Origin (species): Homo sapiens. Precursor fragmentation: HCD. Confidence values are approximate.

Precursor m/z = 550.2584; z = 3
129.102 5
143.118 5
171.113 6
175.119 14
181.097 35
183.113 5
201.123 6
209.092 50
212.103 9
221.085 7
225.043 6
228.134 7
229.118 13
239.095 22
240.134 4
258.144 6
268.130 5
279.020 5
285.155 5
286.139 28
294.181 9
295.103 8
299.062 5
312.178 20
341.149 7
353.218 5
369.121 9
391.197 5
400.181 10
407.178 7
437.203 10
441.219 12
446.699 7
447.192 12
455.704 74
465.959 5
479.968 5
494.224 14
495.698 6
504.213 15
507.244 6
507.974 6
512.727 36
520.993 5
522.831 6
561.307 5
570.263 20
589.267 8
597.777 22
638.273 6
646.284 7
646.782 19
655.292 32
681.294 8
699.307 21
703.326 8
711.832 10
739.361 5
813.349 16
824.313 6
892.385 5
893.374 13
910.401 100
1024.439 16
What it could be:
* EPIDGLNPNEEEHR, probability 0.99
Mods: none; Elemental formula: C68H105N21O27; Explained intensity: 78%; From protein: Platelet glycoprotein 4 (CD36, P16671); Organism: Homo sapiens; Neutral mass: 1647.753 Da; Stretches of unproven order: G5-L6
What each peak is: 143.118: int. GL-CO; 171.113: int. GL; 175.119: y1; 201.123: int. ID-CO; 209.092: b2-H2O; 212.103: int. NP; 228.134: int. LN; 229.118: int. ID; 285.155: int. GLN; 286.139: int. IDG; 312.178: y2; 341.149: y5-H2O 2+; 400.181: int. DGLN; 407.178: y6 2+; 437.203: b4-H2O; 441.219: y3; 446.699: y7-H2O 2+; 447.192: y7-NH3 2+; 455.704: y7 2+; 494.224: b5-H2O; 504.213: y8-NH3 2+; 507.244: y13 3+; 512.727: y8 2+; 570.263: y4; 589.267: y10-NH3 2+; 597.777: y10 2+; 646.284: y11-H2O 2+; 646.782: y11-NH3 2+; 655.292: y11 2+; 681.294: y5-H2O; 699.307: y5; 703.326: y12-NH3 2+; 711.832: y12 2+; 739.361: b7; 813.349: y6; 892.385: y7-H2O; 893.374: y7-NH3; 910.401: y7; 1024.439: y8